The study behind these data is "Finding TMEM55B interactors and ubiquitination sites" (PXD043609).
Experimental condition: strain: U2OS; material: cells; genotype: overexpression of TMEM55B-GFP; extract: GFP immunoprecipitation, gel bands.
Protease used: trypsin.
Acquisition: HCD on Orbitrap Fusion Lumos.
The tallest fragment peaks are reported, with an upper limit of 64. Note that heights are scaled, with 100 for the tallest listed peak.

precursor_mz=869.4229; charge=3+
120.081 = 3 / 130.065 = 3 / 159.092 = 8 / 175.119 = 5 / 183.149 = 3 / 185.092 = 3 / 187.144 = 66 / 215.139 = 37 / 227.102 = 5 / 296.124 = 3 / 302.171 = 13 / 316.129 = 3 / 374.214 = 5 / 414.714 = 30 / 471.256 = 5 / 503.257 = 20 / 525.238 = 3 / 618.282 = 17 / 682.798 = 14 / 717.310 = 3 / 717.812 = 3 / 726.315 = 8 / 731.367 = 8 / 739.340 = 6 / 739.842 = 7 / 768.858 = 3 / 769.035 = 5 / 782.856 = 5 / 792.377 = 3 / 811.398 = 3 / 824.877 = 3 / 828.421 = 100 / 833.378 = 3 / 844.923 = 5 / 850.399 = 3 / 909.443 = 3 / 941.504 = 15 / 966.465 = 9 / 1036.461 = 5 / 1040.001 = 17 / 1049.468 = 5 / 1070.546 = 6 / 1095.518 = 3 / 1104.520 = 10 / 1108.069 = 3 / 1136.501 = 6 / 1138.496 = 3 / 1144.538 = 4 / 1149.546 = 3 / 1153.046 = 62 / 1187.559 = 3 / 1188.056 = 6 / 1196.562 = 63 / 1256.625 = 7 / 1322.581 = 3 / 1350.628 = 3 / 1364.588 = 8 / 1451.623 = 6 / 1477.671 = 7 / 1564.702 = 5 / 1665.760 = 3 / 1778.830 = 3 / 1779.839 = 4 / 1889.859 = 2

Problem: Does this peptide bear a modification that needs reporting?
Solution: No reportable modification.

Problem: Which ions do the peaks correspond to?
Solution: y1 at 175.119; y3 at 374.214; y4 at 503.257; y5 at 618.282; y6 at 731.367; y7 at 828.421; y7^2 at 414.714; y8 at 941.504; y8^2 at 471.256; y9 at 1070.546; y10 at 1256.625; y13^2 at 844.923; y14^2 at 909.443; y15^2 at 966.465; y16^2 at 1040.001; y17^2 at 1104.520; y18^2 at 1153.046; y18^3 at 769.035; y19^2 at 1196.562; b2 at 215.139; b3 at 302.171; b11 at 1350.628; b12^2 at 768.858; b13 at 1665.760; b13^2 at 833.378; b14 at 1778.830; y7-17 at 811.398; y17-18^2 at 1095.518; y18-17^2 at 1144.538; y19-18^2 at 1187.559; y19-17^2 at 1188.056; a2 at 187.144; int(SP) at 185.092; int(PE) at 227.102; int(EW) at 316.129; imm F at 120.081; imm W at 159.092; b14+i at 1779.839

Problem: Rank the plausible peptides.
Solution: TLSPEFNERFEWELPLDEAQR [0.99]